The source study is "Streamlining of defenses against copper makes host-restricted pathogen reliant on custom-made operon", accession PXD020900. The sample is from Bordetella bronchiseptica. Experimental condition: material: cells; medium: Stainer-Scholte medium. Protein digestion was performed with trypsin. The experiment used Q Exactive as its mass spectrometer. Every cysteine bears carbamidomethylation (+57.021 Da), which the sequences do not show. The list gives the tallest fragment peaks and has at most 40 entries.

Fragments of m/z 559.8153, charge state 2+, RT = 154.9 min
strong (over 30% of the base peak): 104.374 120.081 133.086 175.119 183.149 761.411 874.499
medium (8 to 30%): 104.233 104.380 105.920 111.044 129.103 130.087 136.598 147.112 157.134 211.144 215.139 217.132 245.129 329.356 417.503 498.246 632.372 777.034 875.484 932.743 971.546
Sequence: FPLETALTAR (very high)
Modifications: none | Error: +2.6 ppm | Bond coverage: 5 of 9 | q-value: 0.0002 | Protein match: Amidase, hydantoinase/carbamoylase family (L490_2451, A0ABR4RHP7) | Residues: 150-159 | Observed mass: 1117.616 Da
Matched peaks:
175.119 → y1
632.372 → y6
761.411 → y7
874.499 → y8
971.546 → y9
245.129 → b2
217.132 → a2
183.149 → internal PL-CO
211.144 → internal PL
215.139 → internal LT
120.081 → imm(F)